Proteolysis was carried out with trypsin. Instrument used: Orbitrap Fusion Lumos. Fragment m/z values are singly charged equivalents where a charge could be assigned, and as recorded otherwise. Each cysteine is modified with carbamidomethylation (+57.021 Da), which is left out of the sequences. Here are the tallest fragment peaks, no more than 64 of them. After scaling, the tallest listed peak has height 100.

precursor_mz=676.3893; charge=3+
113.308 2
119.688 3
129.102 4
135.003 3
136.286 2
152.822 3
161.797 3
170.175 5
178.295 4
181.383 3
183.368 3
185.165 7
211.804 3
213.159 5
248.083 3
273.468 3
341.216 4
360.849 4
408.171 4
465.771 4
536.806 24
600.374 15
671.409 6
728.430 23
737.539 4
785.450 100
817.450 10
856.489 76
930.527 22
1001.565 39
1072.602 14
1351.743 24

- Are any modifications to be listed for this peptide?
  Negative.

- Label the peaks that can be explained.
  600.37	y6
671.41	y7 +A
728.43	y8 +G
785.45	y9 +G
856.49	y10 +A
213.16	b2 +LV
341.22	b3 +Q
817.45	b7
930.53	b8 +L
1001.57	b9 +A
1072.60	b10 +A
129.10	y1-H2O
185.17	a2

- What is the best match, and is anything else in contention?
  LVQIEYALAAVAGGAPSVGIK, firm

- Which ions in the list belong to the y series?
  y6, y7, y8, y9 and y10.

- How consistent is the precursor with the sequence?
  Theoretical m/z 676.3894; mass error -0.1 ppm.

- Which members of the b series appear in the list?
  b2, b3, b7, b8, b9 and b10.